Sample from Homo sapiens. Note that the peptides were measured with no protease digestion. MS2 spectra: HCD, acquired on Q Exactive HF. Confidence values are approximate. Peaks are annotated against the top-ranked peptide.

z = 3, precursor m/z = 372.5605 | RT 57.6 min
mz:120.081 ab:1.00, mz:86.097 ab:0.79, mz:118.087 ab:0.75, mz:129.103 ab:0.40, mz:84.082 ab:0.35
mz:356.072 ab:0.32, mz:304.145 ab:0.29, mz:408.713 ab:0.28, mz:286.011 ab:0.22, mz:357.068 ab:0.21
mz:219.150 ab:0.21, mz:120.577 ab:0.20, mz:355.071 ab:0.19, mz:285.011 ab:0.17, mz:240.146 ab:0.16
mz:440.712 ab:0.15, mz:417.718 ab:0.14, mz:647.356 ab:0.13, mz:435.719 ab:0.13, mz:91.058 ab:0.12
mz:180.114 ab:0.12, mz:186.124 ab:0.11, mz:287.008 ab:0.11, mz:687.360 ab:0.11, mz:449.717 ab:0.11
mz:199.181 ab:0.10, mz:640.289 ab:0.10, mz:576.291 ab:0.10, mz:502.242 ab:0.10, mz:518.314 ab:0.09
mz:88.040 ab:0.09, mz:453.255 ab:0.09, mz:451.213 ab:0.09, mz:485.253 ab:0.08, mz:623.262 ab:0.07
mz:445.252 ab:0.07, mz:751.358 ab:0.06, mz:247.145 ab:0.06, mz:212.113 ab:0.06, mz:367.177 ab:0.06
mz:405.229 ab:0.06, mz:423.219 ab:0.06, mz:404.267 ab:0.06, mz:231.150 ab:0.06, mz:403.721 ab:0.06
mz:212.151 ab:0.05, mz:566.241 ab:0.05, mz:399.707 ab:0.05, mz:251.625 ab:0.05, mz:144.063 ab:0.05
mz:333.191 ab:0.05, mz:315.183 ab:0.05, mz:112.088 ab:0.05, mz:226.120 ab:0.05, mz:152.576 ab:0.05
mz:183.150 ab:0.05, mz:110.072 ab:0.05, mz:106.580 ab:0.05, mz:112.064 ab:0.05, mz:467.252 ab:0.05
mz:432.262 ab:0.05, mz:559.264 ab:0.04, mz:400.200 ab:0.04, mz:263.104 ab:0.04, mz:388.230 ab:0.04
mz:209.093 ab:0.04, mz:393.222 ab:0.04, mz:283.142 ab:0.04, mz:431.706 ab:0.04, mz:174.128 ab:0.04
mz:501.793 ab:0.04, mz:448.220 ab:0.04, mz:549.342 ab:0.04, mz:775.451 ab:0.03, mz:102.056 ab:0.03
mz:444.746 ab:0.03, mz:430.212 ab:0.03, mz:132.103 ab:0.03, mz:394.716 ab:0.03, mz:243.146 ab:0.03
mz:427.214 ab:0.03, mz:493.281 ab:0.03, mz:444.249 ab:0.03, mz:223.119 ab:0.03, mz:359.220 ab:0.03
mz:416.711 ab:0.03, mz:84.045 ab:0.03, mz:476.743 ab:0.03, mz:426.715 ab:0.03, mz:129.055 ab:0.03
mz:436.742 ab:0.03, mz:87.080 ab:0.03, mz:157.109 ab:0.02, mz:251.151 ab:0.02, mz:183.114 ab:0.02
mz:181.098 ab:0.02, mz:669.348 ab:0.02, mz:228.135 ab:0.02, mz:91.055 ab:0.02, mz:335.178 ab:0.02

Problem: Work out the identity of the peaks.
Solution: 118.087 = y1; 405.229 = y3; 518.314 = y4; 647.356 = y5; 775.451 = y6; 388.230 = y6^2+; 445.252 = y7^2+; 501.793 = y8^2+; 436.742 = y7-NH3^2+; 493.281 = y8-NH3^2+; 199.181 = a2; 84.045 = imm(E-H2O); 84.082 = imm(K-NH3); 86.097 = imm(L/I); 102.056 = imm(E); 112.088 = imm(R-NH3)

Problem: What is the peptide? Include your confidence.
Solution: LLNKEIMRV [0.99]
Likely co-fragmented peptide: RM(+15.99)FDGKFVV, 3+, precursor 372.20. Ions: 304.145 = b2; 451.213 = b3; 549.342 = y5; 566.241 = b4; 623.262 = b5; 751.358 = b6